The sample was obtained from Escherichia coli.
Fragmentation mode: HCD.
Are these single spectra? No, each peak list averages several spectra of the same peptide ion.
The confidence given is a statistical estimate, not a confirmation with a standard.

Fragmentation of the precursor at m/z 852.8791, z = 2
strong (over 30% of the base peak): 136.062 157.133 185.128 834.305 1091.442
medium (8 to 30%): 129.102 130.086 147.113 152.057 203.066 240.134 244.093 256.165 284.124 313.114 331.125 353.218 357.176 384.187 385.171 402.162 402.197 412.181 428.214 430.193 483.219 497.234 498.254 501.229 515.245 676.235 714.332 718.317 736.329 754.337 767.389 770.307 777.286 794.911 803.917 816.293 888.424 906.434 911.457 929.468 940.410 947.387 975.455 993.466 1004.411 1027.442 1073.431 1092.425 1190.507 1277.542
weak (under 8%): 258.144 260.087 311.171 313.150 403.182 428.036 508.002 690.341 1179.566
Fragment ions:
157.133,a(2)
185.128,b(2)
1091.442,y(11)
834.305,y(8)
993.466,y(11)-H3PO4
1027.442,y(11)-CH4SO
1004.411,y(10)
244.093,int AGD
331.125,int AGDS
676.235,y(6)
147.113,y(1)
256.165,b(3)
736.329,y(8)-H3PO4
770.307,y(8)-CH4SO
129.102,y(1)-H2O
940.410,y(10)-CH4SO
357.176,int IAGD
240.134,int SGL-H2O
906.434,y(10)-H3PO4
515.245,b(6)
497.234,b(6)-H2O
1277.542,y(13)
777.286,y(7)
428.214,b(5)
947.387,y(9)
1073.431,y(11)-H2O
816.293,y(8)-H2O
130.086,y(1)-NH3
1190.507,y(12)
203.066,int DS
260.087,int GDS
1179.566,y(13)-H3PO4
258.144,int SGL
Matches:
1. AIAGDSVSGLGTGGM(ox)S(ph)TK [65%]
2. AIAGDSVSGLGTGGM(ox)ST(ph)K [30%]
From protein: Glutamate 5-kinase (proB, P0A7B5); Protein positions: 200-217